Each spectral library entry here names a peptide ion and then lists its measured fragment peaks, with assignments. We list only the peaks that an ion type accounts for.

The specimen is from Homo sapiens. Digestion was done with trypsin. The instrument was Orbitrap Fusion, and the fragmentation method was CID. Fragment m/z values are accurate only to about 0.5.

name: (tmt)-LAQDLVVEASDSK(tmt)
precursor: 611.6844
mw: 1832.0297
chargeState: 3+
masses: [376.34,377.33,433.23,435.46,463.33,464.37,484.86,542.39,549.53,576.02,578.47,579.86,585.02,628.78,657.49,665.35,666.52,686.07,729.57,736.44,770.38,869.52]
heights: [54,10,6,28,43,7,47,4,84,14,43,9,100,42,5,32,8,11,99,14,10,43]
annotation: ["y1+","y1+ 13C","y6++","b6++","y2+","y2+ 13C","b7++","b3+","b8++","b9-H2O++","y3+","y9-H2O++","b9++","b10++","b4+","y4+","y4+ 13C","b11++","b12++","y5+","b5+","b6+"]
Estimated confidence: 0.99

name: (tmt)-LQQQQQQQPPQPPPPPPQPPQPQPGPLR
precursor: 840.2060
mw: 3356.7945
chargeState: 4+
masses: [544.15,620.54,668.99,704.97,764.39,765.42,802.07,855.32,899.15,983.56,989.64,1060.45,1086.30,1087.50,1111.32,1112.33,1239.42,1240.61,1561.83,1562.84]
heights: [100,19,9,4,7,2,8,5,34,6,8,29,15,7,4,2,38,18,15,8]
annotation: ["y10++","b8++","b9++","y13++","y7+","y7+ 13C","y15++","b5+","y17++","b6+","y9+","y20++","y10+","y10+ 13C","b7+","b7+ 13C","b8+","b8+ 13C","b11+","b11+ 13C"]
Estimated confidence: 0.99